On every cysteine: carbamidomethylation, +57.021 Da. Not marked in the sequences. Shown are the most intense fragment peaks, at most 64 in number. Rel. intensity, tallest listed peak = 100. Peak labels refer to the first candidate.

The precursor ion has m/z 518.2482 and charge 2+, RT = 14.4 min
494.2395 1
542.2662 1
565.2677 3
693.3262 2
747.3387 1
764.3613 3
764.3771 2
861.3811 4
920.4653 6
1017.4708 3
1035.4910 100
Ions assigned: 494.2395 = y4+, 565.2677 = y5+, 693.3262 = y6+, 764.3613 = y7+, 920.4653 = y8+, 542.2662 = b5+, 861.3811 = b8+, 747.3387 = y7-NH3+, 1035.4910 = p+
Assignment: DRAQAFGDR (confidence 0.99)
PTMs: none | Formula: C42H66N16O15 | Precursor mass error: -7.2 ppm | Intensity explained: 96% | Backbone bonds with an ion: 6 of 8 | From protein: Apolipoprotein E (Apoe, P08226) | Observed mass: 1034.482 Da

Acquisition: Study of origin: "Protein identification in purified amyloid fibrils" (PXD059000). The sample was taken from Mus musculus. Experimental condition: health: AL amyloidosis; material: heart; extract: purified amyloid fibrils. Digestion: trypsin. These spectra were measured on timsTOF Pro 2.